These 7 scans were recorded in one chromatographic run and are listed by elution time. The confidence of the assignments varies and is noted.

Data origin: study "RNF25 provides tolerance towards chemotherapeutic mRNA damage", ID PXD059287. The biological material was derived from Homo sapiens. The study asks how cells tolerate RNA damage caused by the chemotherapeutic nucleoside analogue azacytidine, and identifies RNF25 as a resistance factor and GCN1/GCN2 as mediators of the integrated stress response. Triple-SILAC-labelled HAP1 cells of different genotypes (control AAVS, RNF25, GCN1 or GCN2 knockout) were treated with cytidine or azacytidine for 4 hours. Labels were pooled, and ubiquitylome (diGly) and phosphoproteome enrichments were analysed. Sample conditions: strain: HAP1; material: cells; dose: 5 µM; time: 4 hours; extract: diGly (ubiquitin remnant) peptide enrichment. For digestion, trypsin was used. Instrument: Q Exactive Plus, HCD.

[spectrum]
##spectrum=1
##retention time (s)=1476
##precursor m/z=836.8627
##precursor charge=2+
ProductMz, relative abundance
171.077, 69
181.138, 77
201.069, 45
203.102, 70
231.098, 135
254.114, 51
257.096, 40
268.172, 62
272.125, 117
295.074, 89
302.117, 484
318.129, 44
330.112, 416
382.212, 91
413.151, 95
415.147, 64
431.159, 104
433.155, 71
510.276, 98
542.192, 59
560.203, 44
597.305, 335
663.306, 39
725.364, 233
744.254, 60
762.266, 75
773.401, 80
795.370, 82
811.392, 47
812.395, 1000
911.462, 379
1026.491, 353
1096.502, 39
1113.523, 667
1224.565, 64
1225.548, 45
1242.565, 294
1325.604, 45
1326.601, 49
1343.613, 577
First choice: TC[+125.0477]TESDVSQSQNSR[+6.0201], probability 90%
Fragment ions: y1 = 181.138, int(TE-CO) = 203.102, int(TE) = 231.098, y2 = 268.172, a2 = 302.117, int(TES) = 318.129, b2 = 330.112, y3 = 382.212, b3-H2O = 413.151, b3 = 431.159, int(TESD) = 433.155, y4 = 510.276, b4-H2O = 542.192, b4 = 560.203, y5 = 597.305, y12-H2O²⁺ = 663.306, y6 = 725.364, b6-H2O = 744.254, b6 = 762.266, y7-NH3 = 795.370, y7 = 812.395, y8 = 911.462, y9 = 1026.491, y10-NH3 = 1096.502, y10 = 1113.523, y11-H2O = 1224.565, y11-NH3 = 1225.548, y11 = 1242.565, y12-H2O = 1325.604, y12-H2O+i = 1326.601, y12 = 1343.613

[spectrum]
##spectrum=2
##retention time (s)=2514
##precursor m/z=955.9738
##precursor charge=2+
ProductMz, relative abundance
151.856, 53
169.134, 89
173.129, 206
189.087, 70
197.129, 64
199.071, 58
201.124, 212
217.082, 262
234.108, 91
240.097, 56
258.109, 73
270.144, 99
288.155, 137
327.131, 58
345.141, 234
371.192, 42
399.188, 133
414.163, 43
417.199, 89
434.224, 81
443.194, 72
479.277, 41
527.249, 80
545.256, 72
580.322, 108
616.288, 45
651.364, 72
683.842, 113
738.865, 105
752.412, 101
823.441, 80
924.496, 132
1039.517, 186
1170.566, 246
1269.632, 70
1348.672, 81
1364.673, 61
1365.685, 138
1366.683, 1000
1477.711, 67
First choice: SLSEQPVMDTATATEQAK(+4), probability 99%
Fragment ions: int(PV-CO) = 169.134, a2 = 173.129, int(SE-CO) = 189.087, int(PV) = 197.129, int(SE-H2O) = 199.071, b2 = 201.124, int(SE) = 217.082, int(EQ-H2O) = 240.097, int(EQ) = 258.109, b3-H2O = 270.144, b3 = 288.155, int(SEQ-H2O) = 327.131, int(SEQ) = 345.141, b4-H2O = 399.188, b4 = 417.199, int(PVMD) = 443.194, y4 = 479.277, b5-H2O = 527.249, b5 = 545.256, y5 = 580.322, y6 = 651.364, y13²⁺ = 683.842, y14-H2O²⁺ = 738.865, y7 = 752.412, y8 = 823.441, y9 = 924.496, y10 = 1039.517, y11 = 1170.566, y12 = 1269.632, y13-H2O = 1348.672, y13 = 1366.683, y14-NH3 = 1477.711

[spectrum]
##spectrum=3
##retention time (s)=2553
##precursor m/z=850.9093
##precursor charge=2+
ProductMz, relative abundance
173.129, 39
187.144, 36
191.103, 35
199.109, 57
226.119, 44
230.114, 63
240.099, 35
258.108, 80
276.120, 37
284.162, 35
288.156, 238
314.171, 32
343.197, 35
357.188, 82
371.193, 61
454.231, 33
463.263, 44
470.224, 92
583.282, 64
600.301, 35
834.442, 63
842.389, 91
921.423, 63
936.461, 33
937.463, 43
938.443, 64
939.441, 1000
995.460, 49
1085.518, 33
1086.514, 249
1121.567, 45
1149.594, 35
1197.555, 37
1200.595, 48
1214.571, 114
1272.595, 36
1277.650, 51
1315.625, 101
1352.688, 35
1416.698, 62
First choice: unknown

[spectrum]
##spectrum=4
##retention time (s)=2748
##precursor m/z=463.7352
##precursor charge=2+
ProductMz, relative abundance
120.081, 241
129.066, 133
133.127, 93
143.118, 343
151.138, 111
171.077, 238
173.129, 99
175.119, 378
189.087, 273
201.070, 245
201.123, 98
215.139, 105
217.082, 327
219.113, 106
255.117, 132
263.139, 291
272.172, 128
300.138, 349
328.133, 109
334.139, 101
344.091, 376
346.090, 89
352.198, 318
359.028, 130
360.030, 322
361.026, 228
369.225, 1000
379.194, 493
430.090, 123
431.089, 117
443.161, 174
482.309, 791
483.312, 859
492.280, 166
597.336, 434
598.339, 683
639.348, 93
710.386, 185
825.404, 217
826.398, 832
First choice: TDAFIC[+125.0477]K[+4.0251], probability 90%
Fragment ions: imm. F = 120.081, y1-H2O = 133.127, y1 = 151.138, a2 = 189.087, b2 = 217.082, y2 = 379.194, y3 = 492.280, y4 = 639.348, y5 = 710.386

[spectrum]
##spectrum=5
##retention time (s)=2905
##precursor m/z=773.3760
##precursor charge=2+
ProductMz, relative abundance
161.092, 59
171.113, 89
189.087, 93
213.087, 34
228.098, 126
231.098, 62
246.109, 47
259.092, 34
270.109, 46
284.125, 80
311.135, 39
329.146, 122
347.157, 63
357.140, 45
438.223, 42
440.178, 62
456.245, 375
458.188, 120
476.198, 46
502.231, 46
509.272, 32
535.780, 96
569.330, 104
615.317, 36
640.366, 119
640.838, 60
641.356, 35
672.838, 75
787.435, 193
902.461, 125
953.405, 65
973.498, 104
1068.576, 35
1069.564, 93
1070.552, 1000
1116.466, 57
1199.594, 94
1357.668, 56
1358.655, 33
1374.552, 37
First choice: TSGTEPADFALPSSR(+10), probability 99%
Fragment ions: a2 = 161.092, b2 = 189.087, int(TE-H2O) = 213.087, b3-H2O = 228.098, int(TE) = 231.098, b3 = 246.109, int(PAD) = 284.125, b4-H2O = 329.146, b4 = 347.157, y4 = 456.245, b5-H2O = 458.188, b5 = 476.198, int(PADFA) = 502.231, y10²⁺ = 535.780, y5 = 569.330, int(PADFAL) = 615.317, y6 = 640.366, y7 = 787.435, y8 = 902.461, y9 = 973.498, y10 = 1070.552, y11 = 1199.594, y13 = 1357.668

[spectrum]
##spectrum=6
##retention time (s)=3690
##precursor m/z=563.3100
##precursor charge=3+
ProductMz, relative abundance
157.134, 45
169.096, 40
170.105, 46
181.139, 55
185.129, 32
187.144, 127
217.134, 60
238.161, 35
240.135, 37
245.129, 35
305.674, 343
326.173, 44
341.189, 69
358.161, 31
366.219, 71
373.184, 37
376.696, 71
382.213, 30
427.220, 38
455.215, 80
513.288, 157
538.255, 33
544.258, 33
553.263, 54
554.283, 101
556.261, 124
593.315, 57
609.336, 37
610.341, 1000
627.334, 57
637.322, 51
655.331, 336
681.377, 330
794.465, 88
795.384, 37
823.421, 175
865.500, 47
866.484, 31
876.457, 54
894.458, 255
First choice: TPVEEVPAAIAPFQGR(+6), probability 99%
Fragment ions: int(AI-CO) = 157.134, int(PA) = 169.096, y1 = 181.139, int(AI) = 185.129, int(PF-CO) = 217.134, y2 = 238.161, int(PAA) = 240.135, int(PF) = 245.129, y5²⁺ = 305.674, int(PVE) = 326.173, y6²⁺ = 341.189, int(VEE) = 358.161, y3 = 366.219, b4 = 427.220, int(PVEE) = 455.215, y4 = 513.288, b5-H2O = 538.255, int(PVEEV) = 554.283, b5 = 556.261, y5-NH3 = 593.315, y5 = 610.341, a6 = 627.334, b6-H2O = 637.322, b6 = 655.331, y6 = 681.377, y7 = 794.465, b8 = 823.421, y8 = 865.500, b9 = 894.458

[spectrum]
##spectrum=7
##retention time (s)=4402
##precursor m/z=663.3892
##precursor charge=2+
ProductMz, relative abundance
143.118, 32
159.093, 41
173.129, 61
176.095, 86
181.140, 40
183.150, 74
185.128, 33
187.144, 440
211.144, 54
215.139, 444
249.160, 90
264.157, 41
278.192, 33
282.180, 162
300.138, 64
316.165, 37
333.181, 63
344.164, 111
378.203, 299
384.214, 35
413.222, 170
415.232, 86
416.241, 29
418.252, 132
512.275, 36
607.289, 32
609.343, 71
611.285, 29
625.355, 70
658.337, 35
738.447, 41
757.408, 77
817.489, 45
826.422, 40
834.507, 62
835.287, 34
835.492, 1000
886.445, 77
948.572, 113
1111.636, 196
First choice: TLYIPILTEPR(+10), probability 99%
Fragment ions: int(IP-CO) = 183.150, y1 = 185.128, a2 = 187.144, int(IP) = 211.144, b2 = 215.139, y2 = 282.180, b3 = 378.203, y7²⁺ = 418.252, y4 = 512.275, y5 = 625.355, y6 = 738.447, y7-H2O = 817.489, y7 = 835.492, y8 = 948.572, y9 = 1111.636